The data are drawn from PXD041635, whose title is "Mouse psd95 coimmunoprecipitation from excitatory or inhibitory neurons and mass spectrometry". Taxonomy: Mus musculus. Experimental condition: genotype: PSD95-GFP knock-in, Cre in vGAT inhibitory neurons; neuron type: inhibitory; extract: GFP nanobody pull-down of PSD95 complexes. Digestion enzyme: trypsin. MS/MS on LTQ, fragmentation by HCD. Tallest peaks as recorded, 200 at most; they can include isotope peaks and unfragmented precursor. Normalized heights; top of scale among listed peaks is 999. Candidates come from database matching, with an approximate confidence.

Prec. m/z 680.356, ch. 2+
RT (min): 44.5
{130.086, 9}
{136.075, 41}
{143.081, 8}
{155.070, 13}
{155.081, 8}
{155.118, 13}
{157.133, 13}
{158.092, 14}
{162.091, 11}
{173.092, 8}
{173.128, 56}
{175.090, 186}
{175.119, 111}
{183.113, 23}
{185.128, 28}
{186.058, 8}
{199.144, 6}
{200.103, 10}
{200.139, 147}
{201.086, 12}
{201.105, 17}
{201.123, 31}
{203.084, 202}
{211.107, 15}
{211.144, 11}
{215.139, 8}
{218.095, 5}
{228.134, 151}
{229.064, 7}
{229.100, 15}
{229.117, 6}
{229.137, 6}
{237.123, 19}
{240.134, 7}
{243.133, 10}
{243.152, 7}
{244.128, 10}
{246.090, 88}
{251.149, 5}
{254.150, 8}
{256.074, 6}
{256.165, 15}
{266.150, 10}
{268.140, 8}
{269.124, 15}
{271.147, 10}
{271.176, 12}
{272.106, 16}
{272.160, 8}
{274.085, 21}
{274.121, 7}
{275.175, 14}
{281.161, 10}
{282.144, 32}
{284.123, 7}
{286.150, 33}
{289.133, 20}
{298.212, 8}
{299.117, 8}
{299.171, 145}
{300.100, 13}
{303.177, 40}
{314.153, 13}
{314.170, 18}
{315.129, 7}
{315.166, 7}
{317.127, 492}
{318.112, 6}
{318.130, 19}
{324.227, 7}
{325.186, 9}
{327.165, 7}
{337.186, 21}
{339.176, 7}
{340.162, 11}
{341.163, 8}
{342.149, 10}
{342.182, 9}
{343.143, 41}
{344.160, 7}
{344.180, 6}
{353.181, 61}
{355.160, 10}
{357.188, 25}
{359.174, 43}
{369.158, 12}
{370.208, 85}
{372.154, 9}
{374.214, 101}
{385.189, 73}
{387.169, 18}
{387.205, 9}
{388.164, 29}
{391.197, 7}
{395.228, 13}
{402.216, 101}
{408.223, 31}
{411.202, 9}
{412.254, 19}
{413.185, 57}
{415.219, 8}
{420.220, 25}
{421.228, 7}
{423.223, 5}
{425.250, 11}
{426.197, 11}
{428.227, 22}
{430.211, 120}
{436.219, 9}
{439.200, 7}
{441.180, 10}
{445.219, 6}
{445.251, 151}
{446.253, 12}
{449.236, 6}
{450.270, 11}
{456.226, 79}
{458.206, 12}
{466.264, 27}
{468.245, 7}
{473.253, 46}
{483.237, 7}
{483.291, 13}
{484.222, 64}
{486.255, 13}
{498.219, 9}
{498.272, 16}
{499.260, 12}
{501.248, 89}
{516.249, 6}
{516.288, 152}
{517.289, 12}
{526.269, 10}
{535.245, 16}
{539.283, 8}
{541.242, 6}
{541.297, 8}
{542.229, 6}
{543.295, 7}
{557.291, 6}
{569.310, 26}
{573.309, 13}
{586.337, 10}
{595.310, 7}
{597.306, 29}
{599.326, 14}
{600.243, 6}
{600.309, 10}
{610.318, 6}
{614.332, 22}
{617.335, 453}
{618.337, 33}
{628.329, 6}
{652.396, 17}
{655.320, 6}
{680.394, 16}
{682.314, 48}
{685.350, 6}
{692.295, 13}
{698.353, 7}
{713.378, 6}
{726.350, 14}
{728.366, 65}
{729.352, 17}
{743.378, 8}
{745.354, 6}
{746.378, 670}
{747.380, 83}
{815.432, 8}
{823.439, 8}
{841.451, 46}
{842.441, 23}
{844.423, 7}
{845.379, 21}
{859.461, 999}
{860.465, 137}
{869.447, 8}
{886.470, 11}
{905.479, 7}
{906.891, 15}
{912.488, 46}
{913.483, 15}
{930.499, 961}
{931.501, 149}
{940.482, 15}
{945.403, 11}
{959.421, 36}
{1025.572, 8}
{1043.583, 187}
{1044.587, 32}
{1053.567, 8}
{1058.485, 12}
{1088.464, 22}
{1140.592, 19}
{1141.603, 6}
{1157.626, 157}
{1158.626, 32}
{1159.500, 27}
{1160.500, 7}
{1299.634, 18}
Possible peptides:
#1 AMNLALETAAAQR	high
Modifications: none | Monoisotopic mass: 1358.6976 Da | Bonds covered: 11 of 12 | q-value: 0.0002 | Protein: Disks large-associated protein 2 (Dlgap2, Q8BJ42) | Protein positions: 676-688
Fragment ions: 175.12 y1, 303.18 y2, 374.21 y3, 445.25 y4, 516.29 y5, 617.34 y6, 746.38 y7, 859.46 y8, 930.50 y9, 1043.58 y10, 1157.63 y11, 203.08 b2, 317.13 b3, 430.21 b4, 501.25 b5, 614.33 b6, 743.38 b7, 844.42 b8, 158.09 y1-NH3, 286.15 y2-NH3, 357.19 y3-NH3, 428.23 y4-NH3, 499.26 y5-NH3, 599.33 y6-H2O, 600.31 y6-NH3, 728.37 y7-H2O, 729.35 y7-NH3, 841.45 y8-H2O, 842.44 y8-NH3, 912.49 y9-H2O, 1025.57 y10-H2O, 1140.59 y11-NH3, 299.12 b3-H2O, 300.10 b3-NH3, 413.19 b4-NH3, 483.24 b5-H2O, 484.22 b5-NH3, 597.31 b6-NH3, 726.35 b7-NH3, 175.09 a2, 289.13 a3, 402.22 a4, 473.25 a5, 586.34 a6, 143.08 int(AA), 155.08 int(TA-H2O), 157.13 int(LA-CO), 173.09 int(TA), 185.13 int(LA), 200.10 int(AQ), 200.14 int(NL-CO), 215.14 int(LE-CO), 218.10 int(MN-CO), 228.13 int(NL), 243.13 int(LE), 244.13 int(TAA), 246.09 int(MN), 298.21 int(LAL), 299.17 int(NLA), 314.17 int(ALE), 315.17 int(TAAA), 344.18 int(LET), 359.17 int(MNL), 412.25 int(NLAL), 415.22 int(ALET), 318.13 b3 iso1, 446.25 y4 iso1, 517.29 y5 iso1, 618.34 y6 iso1, 747.38 y7 iso1, 860.47 y8 iso1, 913.48 y9-H2O iso1, 931.50 y9 iso1, 1044.59 y10 iso1, 1141.60 y11-NH3 iso1, 1158.63 y11 iso1
Likely also present: SLAENYFDSTGR (2+), giving 201.12 b2, 272.16 b3, 420.22 y4, 535.25 y5, 682.31 y6, 845.38 y7, 959.42 y8, 1088.46 y9, 1159.50 y10